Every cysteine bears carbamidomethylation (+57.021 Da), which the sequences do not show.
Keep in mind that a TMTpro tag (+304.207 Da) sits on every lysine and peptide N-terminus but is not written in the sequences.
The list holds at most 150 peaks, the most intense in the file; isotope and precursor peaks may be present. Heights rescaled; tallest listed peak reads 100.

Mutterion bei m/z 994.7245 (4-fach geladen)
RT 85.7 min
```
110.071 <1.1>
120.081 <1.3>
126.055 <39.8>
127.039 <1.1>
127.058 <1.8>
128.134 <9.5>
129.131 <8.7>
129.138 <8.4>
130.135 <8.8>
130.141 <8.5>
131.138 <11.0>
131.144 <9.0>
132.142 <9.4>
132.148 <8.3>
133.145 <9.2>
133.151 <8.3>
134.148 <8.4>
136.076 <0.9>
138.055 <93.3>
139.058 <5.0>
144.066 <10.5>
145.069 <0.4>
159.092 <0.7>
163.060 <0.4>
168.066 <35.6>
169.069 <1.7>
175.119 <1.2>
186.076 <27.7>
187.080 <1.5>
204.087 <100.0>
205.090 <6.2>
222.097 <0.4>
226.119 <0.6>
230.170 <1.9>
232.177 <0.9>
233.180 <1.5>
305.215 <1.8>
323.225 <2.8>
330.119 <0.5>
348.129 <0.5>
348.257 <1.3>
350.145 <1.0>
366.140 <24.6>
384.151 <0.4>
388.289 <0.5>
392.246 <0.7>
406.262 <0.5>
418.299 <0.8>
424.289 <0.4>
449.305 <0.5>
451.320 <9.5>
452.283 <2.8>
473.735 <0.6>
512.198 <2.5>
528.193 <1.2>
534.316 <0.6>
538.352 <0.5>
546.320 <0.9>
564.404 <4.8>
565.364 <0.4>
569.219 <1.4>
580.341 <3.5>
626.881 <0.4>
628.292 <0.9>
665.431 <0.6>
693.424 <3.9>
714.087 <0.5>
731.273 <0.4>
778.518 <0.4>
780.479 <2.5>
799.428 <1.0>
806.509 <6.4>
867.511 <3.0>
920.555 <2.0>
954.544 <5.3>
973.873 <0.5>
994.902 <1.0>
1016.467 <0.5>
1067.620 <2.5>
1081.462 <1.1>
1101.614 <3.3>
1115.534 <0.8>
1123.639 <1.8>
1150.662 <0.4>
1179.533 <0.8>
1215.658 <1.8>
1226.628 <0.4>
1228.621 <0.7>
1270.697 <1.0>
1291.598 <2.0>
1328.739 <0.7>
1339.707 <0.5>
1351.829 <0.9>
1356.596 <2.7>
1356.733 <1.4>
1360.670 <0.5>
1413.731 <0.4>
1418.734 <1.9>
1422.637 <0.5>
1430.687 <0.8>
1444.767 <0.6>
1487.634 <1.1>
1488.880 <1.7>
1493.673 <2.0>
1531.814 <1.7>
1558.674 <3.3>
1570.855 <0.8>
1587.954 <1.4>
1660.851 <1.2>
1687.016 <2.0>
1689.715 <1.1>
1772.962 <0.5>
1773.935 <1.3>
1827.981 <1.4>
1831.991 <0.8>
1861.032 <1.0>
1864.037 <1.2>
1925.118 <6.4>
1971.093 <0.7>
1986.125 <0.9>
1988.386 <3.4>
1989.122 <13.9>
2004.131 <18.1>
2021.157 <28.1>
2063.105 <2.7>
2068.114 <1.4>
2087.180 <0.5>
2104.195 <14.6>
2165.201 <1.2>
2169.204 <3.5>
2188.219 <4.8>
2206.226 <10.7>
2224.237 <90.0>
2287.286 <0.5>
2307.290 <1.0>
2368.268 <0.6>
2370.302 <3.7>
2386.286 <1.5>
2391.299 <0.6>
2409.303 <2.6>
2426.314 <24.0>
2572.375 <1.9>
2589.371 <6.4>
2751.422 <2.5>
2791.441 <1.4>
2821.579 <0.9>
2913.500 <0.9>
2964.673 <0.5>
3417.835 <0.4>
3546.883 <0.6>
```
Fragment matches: 451.320 -> y1, 564.404 -> y2, 780.479 -> y4, 867.511 -> y5, 954.544 -> y6, 1101.614 -> y7, 1215.658 -> y8, 452.283 -> b1, 580.341 -> b2, 693.424 -> b3, 806.509 -> b4, 920.555 -> b5, 1067.620 -> b6, 778.518 -> a4, 138.055 -> oxonium HexNAc fragment, 144.066 -> oxonium HexNAc fragment, 168.066 -> oxonium HexNAc-2H2O, 186.076 -> oxonium HexNAc-H2O, 204.087 -> oxonium HexNAc, 366.140 -> oxonium HexHexNAc, 528.193 -> oxonium Hex2HexNAc, 2021.157 -> Y0, 2224.237 -> Y1, 2589.371 -> Y3, 2751.422 -> Y4, 120.081 -> F immonium, 305.215 -> cleaved tag, 128.134 -> reporter ion, 129.131 -> reporter ion, 129.138 -> reporter ion, 130.135 -> reporter ion, 130.141 -> reporter ion, 131.138 -> reporter ion, 131.144 -> reporter ion, 132.142 -> reporter ion, 132.148 -> reporter ion, 133.145 -> reporter ion, 133.151 -> reporter ion, 134.148 -> reporter ion, 139.058 -> oxonium HexNAc fragment isotope, 145.069 -> oxonium HexNAc fragment isotope, 169.069 -> oxonium HexNAc-2H2O isotope, 187.080 -> oxonium HexNAc-H2O isotope, 205.090 -> oxonium HexNAc isotope
Top candidate: FQLLNFSSSELK carrying about 1955 Da of N-glycan of unsettled composition
Assignment confidence: probable
Other possibilities: nothing close
Precursor neutral mass: 3974.869 Da

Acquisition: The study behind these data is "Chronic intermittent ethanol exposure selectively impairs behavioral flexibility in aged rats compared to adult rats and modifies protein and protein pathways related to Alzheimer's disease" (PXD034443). The sample was prepared from Rattus norvegicus. Conditions of this sample: material: hippocampus; time: aged (70 weeks old at start); tmt mix: ethanol gavage and water gavage rats; fraction: 15. Proteolysis: trypsin. Data acquired on Q Exactive HF.